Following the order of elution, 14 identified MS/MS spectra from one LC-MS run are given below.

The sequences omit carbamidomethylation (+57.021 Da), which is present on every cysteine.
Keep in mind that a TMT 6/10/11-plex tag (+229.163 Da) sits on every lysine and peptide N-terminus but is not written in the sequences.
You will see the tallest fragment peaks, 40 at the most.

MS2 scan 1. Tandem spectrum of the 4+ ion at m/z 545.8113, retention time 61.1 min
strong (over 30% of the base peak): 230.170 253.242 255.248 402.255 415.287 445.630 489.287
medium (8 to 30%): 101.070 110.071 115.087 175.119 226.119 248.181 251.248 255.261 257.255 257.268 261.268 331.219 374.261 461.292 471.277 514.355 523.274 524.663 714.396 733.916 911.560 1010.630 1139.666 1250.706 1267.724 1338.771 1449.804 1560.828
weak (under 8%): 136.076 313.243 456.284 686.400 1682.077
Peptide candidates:
#1 TASPQQAQEVHEKLR, 99%
Calculated monoisotopic mass: 2179.2115 Da
Neutral mass: 2179.216 Da
Residues the ladder does not order: P4-Q5, H11-L14
Peak identities:
101.070 Imm-Q
110.071 Imm-H
175.119 y1+
226.119 internal PQ
230.170 whole tag
331.219 b1+
374.261 a2+
402.255 b2+
456.284 y5++
461.292 a3+
471.277 b3-H2O+
489.287 b3+
686.400 a5+
714.396 b5+
733.916 y10++
911.560 y5+
1010.630 y6+
1139.666 y7+
1250.706 y8-NH3+
1267.724 y8+
1338.771 y9+
1449.804 y10-NH3+

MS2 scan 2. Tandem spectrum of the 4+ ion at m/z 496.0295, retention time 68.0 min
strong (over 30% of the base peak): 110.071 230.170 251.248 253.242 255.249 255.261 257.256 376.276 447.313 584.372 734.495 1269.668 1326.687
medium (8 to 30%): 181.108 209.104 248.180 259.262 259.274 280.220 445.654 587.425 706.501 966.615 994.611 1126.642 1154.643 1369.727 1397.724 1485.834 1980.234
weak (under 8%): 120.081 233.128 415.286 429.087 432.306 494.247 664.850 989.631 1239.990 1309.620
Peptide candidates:
#1 KFPYCDGAHAK, 99%
Calculated monoisotopic mass: 1980.0860 Da
Neutral mass: 1980.089 Da
Residues the ladder does not order: P3-Y4
Peak identities:
110.071 Imm-H
120.081 Imm-F
181.108 internal AH-CO
209.104 internal AH
230.170 whole tag
376.276 y1+
447.313 y2+
494.247 y7++
584.372 y3+
587.425 b1+
706.501 a2+
734.495 b2+
966.615 a4+
994.611 b4+
1126.642 a5+
1154.643 b5+
1269.668 b6+
1326.687 b7+
1369.727 a8+
1397.724 b8+

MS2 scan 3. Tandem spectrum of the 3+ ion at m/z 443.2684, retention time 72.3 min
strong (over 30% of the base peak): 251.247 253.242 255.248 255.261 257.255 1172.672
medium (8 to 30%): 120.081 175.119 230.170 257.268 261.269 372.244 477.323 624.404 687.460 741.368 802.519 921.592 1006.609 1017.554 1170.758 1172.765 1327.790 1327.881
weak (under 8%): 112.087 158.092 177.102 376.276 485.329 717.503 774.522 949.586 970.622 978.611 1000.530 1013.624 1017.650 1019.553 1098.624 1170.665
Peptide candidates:
#1 KGTGFGFR, 90%
Calculated monoisotopic mass: 1326.7814 Da
Neutral mass: 1326.783 Da
Residues the ladder does not order: G2-G4
Peak identities:
112.087 Imm-R-NH3
120.081 Imm-F
158.092 y1-NH3+
175.119 y1+
230.170 whole tag
717.503 a3+
741.368 y7+
774.522 a4+
802.519 b4+
921.592 a5+
949.586 b5+
978.611 a6+
1006.609 b6+
1327.790 precursor+

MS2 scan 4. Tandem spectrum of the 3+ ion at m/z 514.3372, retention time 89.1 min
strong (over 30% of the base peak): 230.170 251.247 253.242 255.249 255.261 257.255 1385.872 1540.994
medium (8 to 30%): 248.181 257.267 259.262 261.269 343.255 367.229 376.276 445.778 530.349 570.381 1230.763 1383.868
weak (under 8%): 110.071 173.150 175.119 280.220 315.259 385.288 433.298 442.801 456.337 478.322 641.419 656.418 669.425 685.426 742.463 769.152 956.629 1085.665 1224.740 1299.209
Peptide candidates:
#1 LINATLRPGK, 90%
Calculated monoisotopic mass: 1539.9866 Da
Neutral mass: 1539.990 Da
Residues the ladder does not order: L6-R7
Peak identities:
230.170 whole tag
315.259 a1+
343.255 b1+
376.276 y1+
433.298 y2+
456.337 b2+
530.349 y3+
570.381 b3+
641.419 b4+
669.425 y4-NH3+
742.463 b5+
1085.665 y8+
1540.994 precursor+

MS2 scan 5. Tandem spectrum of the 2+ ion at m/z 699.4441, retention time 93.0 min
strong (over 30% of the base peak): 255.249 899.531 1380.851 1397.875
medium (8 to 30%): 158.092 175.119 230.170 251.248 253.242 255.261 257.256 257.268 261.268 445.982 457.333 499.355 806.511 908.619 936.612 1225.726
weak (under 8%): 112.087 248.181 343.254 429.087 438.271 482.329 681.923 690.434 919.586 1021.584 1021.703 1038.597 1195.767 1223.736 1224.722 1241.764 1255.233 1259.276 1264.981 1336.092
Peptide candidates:
#1 LRPVAGLLSSR, 90%
Calculated monoisotopic mass: 1396.8717 Da
Neutral mass: 1396.874 Da
Residues the ladder does not order: P3-L7, L8-S10
Peak identities:
112.087 Imm-R-NH3
158.092 y1-NH3+
175.119 y1+
230.170 whole tag
343.254 b1+
482.329 b2-NH3+
499.355 b2+
690.434 precursor-H2O++
806.511 b6-NH3+
899.531 y9+
908.619 a7+
919.586 b7-NH3+
936.612 b7+
1038.597 y10-NH3+
1397.875 precursor+

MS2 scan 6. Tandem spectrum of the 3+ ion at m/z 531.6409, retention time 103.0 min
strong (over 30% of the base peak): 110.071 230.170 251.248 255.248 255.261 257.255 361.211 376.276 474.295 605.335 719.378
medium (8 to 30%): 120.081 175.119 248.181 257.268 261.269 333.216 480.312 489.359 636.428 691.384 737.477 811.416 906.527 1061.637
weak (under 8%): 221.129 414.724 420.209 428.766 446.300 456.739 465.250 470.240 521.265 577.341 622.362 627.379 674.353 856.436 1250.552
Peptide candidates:
#1 MLMNHTFIK, 99%
Calculated monoisotopic mass: 1591.8984 Da
Neutral mass: 1591.901 Da
Residues the ladder does not order: none
Peak identities:
110.071 Imm-H
120.081 Imm-F
230.170 whole tag
333.216 a1+
361.211 b1+
376.276 y1+
420.209 b5-NH3++
428.766 y5-H2O++
446.300 a2+
470.240 b6-H2O++
474.295 b2+
489.359 y2+
577.341 a3+
605.335 b3+
636.428 y3+
691.384 a4+
719.378 b4+
737.477 y4+
856.436 b5+

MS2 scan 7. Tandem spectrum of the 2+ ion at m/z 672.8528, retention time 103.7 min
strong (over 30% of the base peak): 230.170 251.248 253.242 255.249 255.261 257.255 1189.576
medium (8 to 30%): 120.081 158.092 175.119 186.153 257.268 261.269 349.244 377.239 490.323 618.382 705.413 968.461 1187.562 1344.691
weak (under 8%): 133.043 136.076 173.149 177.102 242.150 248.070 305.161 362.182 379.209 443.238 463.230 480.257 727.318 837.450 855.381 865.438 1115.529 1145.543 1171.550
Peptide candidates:
#1 FLQSCTGFR, 99%
Calculated monoisotopic mass: 1343.6859 Da
Neutral mass: 1343.691 Da
Residues the ladder does not order: G7-F8
Peak identities:
120.081 Imm-F
133.043 Imm-C(cam)
158.092 y1-NH3+
175.119 y1+
230.170 whole tag
305.161 y2-NH3+
349.244 a1+
362.182 y3-NH3+
377.239 b1+
379.209 y3+
463.230 y4-NH3+
480.257 y4+
490.323 b2+
618.382 b3+
705.413 b4+
727.318 y6+
837.450 a5+
855.381 y7+
865.438 b5+
968.461 y8+
1344.691 precursor+

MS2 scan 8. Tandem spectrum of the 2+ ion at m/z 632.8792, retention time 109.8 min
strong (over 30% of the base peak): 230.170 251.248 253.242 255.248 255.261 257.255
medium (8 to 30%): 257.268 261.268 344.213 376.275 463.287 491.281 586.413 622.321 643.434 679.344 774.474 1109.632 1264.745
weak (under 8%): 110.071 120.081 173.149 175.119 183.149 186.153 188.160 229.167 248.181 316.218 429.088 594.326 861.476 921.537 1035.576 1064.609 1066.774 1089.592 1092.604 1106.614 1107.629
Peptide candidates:
#1 NFMGPLK, 99%
Calculated monoisotopic mass: 1263.7415 Da
Neutral mass: 1263.744 Da
Residues the ladder does not order: P5-L6
Peak identities:
120.081 Imm-F
230.170 whole tag
316.218 a1+
344.213 b1+
376.275 y1+
463.287 a2+
491.281 b2+
586.413 y3+
594.326 a3+
622.321 b3+
643.434 y4+
679.344 b4+
774.474 y5+
921.537 y6+
1264.745 precursor+

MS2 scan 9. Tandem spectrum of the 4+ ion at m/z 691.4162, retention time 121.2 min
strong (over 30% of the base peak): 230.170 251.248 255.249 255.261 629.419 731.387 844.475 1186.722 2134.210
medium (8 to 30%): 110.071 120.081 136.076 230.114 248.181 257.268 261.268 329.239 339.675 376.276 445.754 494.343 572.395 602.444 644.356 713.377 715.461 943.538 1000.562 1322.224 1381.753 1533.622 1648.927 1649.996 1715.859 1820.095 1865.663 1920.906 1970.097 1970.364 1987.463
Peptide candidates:
#1 VNNSSLVGLGYTQTLKPGVK, 99%
Calculated monoisotopic mass: 2761.6311 Da
Neutral mass: 2761.636 Da
Residues the ladder does not order: N2-S4, G10-Y11, T12-K16, P17-V19
Peak identities:
136.076 Imm-Y
230.170 whole tag
329.239 b1+
376.276 y1+
572.395 internal TLK
629.419 y4+
644.356 b4+
713.377 b5-H2O+
715.461 y9++
731.387 b5+
844.475 b6+
943.538 b7+
1000.562 b8+
1649.996 y11+
1820.095 y13+
2134.210 b16+

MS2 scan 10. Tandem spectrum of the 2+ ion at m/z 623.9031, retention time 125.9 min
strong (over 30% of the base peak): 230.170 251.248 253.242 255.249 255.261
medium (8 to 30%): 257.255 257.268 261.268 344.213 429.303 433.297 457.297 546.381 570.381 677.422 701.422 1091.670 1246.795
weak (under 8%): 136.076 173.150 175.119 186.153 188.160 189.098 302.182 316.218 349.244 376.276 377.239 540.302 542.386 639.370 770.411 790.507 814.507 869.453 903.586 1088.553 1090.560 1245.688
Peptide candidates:
#1 NLLMLGK, 99%
Calculated monoisotopic mass: 1245.7885 Da
Neutral mass: 1245.792 Da
Residues the ladder does not order: none
Peak identities:
230.170 whole tag
316.218 a1+
344.213 b1+
376.276 y1+
429.303 a2+
433.297 y2+
457.297 b2+
542.386 a3+
546.381 y3+
570.381 b3+
677.422 y4+
701.422 b4+
790.507 y5+
814.507 b5+
903.586 y6+
1246.795 precursor+

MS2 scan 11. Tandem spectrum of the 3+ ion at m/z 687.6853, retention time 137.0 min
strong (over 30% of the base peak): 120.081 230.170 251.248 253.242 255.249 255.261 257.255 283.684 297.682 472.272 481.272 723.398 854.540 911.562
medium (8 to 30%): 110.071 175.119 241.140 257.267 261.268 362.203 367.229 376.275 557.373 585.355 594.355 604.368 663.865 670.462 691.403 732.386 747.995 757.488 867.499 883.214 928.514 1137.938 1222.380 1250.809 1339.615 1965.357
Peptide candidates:
#1 NQLM[Oxidation]FPCSFSPMK, 99%
Calculated monoisotopic mass: 2060.0299 Da
Neutral mass: 2060.034 Da
Residues the ladder does not order: N1-Q2, F5-F9, P11-M12
Peak identities:
120.081 Imm-F
230.170 whole tag
376.275 y1+
472.272 b2+
585.355 b3+
604.368 y3+
691.403 y4+
732.386 b4+
Apparently also in the isolation window: HNLEISGGLGPSLGLVLR/3 at m/z 687.74, with y1+ 175.119, b2+ 481.272, y5+ 557.373, b3+ 594.355, y6+ 670.462, b4+ 723.398, y7+ 757.488, y8+ 854.540, y9+ 911.562

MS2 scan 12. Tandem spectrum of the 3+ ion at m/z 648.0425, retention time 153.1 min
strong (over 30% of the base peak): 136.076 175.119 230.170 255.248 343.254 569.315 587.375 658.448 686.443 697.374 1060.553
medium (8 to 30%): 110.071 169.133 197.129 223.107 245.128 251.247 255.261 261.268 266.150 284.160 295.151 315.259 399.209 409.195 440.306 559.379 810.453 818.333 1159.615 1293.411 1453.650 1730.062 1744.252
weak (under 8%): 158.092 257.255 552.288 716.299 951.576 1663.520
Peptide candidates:
#1 LPFVPVSYIQGLSHR, 99%
Calculated monoisotopic mass: 1941.1039 Da
Neutral mass: 1941.106 Da
Residues the ladder does not order: S7-Y8, G11-L12, S13-H14
Peak identities:
110.071 Imm-H
136.076 Imm-Y
158.092 y1-NH3+
169.133 internal VP-CO
175.119 y1+
197.129 internal VP
230.170 whole tag
245.128 internal PF
266.150 internal PVS-H2O
284.160 internal PVS
295.151 y2-NH3+
315.259 a1+
343.254 b1+
399.209 y3+
440.306 b2+
552.288 y5-NH3+
559.379 a3+
569.315 y5+
587.375 b3+
658.448 a4+
686.443 b4+
697.374 y6+
810.453 y7+
1060.553 y9+
1159.615 y10+

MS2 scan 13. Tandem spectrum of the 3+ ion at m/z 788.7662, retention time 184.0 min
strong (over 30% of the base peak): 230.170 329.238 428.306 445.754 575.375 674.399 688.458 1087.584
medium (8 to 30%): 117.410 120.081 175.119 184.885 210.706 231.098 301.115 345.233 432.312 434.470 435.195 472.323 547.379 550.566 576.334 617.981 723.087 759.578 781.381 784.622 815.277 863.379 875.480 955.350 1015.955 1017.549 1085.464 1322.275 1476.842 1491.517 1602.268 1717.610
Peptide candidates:
#1 VVFLTNSGTEANDLAMLIAR, 90%
Calculated monoisotopic mass: 2363.2722 Da
Neutral mass: 2363.277 Da
Residues the ladder does not order: T5-E10, A11-L14, A15-M16, L17-A19
Peak identities:
120.081 Imm-F
175.119 y1+
230.170 whole tag
301.115 internal AND
329.238 b1+
428.306 b2+
472.323 y4+
547.379 a3+
575.375 b3+
674.399 y6+
688.458 b4+
1087.584 y10+

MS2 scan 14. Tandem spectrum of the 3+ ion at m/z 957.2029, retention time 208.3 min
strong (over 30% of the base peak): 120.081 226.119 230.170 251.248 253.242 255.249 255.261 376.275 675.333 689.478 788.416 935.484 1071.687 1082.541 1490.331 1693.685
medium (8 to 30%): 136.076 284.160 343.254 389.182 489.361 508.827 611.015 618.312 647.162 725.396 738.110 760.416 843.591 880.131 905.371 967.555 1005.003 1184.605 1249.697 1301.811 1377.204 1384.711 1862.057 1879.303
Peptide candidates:
#1 ICDGIFFTPQYLNPSVVSLLK, 99%
Calculated monoisotopic mass: 2868.5865 Da
Neutral mass: 2868.587 Da
Residues the ladder does not order: C2-D3, F7-N13, P14-V17, S18-L19
Peak identities:
120.081 Imm-F
136.076 Imm-Y
226.119 internal PQ
230.170 whole tag
284.160 internal PSV
343.254 b1+
376.275 y1+
389.182 internal PQY
489.361 y2+
618.312 b3+
675.333 b4+
689.478 y4+
760.416 a5+
788.416 b5+
935.484 b6+
1071.687 y8+

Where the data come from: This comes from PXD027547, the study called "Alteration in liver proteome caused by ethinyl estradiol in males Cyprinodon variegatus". This one is from Cyprinodon variegatus. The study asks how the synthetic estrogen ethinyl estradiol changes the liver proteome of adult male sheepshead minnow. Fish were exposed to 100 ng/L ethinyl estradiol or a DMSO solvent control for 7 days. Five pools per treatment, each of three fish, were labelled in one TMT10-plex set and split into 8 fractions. The sample: run type: fraction series; material: liver; sex: male; TMT mix: 5 ethinyl estradiol 100 ng/L pools and 5 solvent control (DMSO) pools; time: 7 days exposure. Protease for the digest: trypsin. Source instrument: LTQ Orbitrap Elite.